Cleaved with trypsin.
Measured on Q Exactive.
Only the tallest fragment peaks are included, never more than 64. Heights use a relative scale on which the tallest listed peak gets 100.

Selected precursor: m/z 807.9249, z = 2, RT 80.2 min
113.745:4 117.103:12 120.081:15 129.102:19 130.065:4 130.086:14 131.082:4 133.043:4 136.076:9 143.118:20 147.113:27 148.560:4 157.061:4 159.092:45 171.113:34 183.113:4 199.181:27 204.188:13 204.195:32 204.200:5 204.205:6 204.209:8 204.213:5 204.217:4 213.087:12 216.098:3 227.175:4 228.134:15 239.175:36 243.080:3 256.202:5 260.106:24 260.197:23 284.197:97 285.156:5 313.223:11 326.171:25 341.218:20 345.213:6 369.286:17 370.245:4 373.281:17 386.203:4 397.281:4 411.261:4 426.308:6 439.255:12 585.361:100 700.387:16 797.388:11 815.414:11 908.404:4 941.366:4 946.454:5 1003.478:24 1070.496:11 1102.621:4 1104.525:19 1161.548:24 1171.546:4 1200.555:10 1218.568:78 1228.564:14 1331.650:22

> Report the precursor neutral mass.
1613.835 Da, i.e. (m/z − 1.00728) × 2.

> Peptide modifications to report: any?
No, none to report.

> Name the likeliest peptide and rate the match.
IGIIGGTGMDDPDILK, almost certain, 99%

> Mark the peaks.
- y(1), 147.113
- y(2), 260.197
- y(3), 373.281
- y(5), 585.361
- y(6), 700.387
- y(7), 815.414
- y(8), 946.454
- y(9), 1003.478
- y(10), 1104.525
- y(11), 1161.548
- y(12), 1218.568
- y(13), 1331.650
- b(2), 171.113
- b(3), 284.197
- b(4), 397.281
- y(1)-H2O, 129.102
- y(1)-NH3, 130.086
- y(12)-H2O, 1200.555
- a(2), 143.118
- a(3), 256.202
- a(4), 369.286
- internal II-CO, 199.181
- internal DP, 213.087
- internal GGT, 216.098
- internal II, 227.175
- internal IGG, 228.134
- internal PDI, 326.171
- internal GIIG, 341.218
- internal PDIL, 439.255

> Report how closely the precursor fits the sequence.
Theory gives m/z 807.9240; the error is then +1.1 ppm.

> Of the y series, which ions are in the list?
y1, y2, y3, y5, y6, y7, y8, y9, y10, y11, y12 and y13.

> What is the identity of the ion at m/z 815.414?
m/z 815.414 = y(7); the last 7 residues (DDPDILK), charge 1+.